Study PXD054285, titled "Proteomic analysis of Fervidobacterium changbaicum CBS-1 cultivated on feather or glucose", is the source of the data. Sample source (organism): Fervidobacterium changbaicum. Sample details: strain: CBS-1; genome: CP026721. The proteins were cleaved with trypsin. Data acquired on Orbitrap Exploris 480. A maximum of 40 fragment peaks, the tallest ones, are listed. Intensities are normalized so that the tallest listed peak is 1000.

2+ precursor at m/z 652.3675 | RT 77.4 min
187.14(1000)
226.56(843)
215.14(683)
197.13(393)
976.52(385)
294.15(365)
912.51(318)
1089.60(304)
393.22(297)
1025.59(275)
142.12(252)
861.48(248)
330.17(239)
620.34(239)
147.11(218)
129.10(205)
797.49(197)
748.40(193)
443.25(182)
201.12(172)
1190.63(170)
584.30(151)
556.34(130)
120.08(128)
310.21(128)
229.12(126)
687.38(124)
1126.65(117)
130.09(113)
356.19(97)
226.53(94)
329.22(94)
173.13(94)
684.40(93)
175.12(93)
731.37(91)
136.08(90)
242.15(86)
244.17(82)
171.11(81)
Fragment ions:
y1 +K	147.11
y2 +M(+15.99)	294.15
y3 +V	393.22
y5 +NI	620.34
y6 +Q	748.40
y7 +L	861.48
y8 +D	976.52
y9 +L	1089.60
y10 +T	1190.63
b2 +IT	215.14
b4 +LD	443.25
b5 +L	556.34
b6 +Q	684.40
y1-H2O	129.10
y1-NH3	130.09
y3-CH4SO	329.22
y6-NH3	731.37
y7-CH4SO	797.49
y8-CH4SO	912.51
y9-CH4SO	1025.59
y10-CH4SO	1126.65
b2-H2O	197.13
b3-H2O	310.21
a2	187.14
int. LD-CO	201.12
int. LD	229.12
int. LQ	242.15
int. TLD	330.17
int. LQN	356.19
Leading candidate: ITLDLQNIVM(+15.99)K (confident)
Monoisotopic mass: 1302.7217 Da
Error: -1.0 ppm
Share of listed intensity explained: 78%
Bond coverage: 9 of 10
Precursor neutral mass: 1302.720 Da